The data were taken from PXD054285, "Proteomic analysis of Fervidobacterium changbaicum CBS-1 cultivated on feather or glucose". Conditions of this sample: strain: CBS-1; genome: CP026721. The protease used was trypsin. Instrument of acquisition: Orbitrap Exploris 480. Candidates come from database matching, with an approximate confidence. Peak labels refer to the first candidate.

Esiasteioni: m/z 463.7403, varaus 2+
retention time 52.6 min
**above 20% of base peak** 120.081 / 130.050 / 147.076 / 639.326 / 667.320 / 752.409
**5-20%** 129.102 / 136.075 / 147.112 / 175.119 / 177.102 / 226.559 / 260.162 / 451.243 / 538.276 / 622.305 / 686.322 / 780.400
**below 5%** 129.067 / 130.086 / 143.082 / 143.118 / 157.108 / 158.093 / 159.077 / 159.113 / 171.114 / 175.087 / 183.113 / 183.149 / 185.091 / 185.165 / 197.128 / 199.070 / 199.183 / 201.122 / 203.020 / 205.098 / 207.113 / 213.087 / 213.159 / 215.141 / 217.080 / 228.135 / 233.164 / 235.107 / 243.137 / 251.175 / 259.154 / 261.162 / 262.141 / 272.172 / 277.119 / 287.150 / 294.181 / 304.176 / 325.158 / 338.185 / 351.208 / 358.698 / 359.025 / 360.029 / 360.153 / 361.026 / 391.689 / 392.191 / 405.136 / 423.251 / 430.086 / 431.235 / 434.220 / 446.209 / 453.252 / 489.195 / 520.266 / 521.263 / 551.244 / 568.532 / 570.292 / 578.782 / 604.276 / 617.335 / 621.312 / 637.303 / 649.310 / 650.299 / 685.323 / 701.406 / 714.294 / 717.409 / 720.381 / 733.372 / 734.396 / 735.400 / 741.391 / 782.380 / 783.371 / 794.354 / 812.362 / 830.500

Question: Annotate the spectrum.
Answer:
| m/z | ion |
|---|---|
| 120.081 | Imm-F |
| 129.067 | y1-18 |
| 130.050 | y1-17 |
| 147.076 | y1 |
| 199.070 | int SE-18 |
| 207.113 | int FS-28 |
| 217.080 | int SE |
| 235.107 | int FS |
| 243.137 | y2-17 |
| 260.162 | y2 |
| 287.150 | b2-17 |
| 304.176 | b2 |
| 325.158 | b5-18^2 |
| 423.251 | a3 |
| 434.220 | b3-17 |
| 451.243 | b3 |
| 520.266 | b4-18 |
| 538.276 | b4 |
| 639.326 | a5 |
| 649.310 | b5-18 |
| 650.299 | b5-17 |
| 667.320 | b5 |
| 752.409 | a6 |
| 780.400 | b6 |

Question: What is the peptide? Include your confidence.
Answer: RFFSEIQ
P(correct): 0.95

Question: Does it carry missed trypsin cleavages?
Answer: Cleavage did not occur after R1; the total is 1.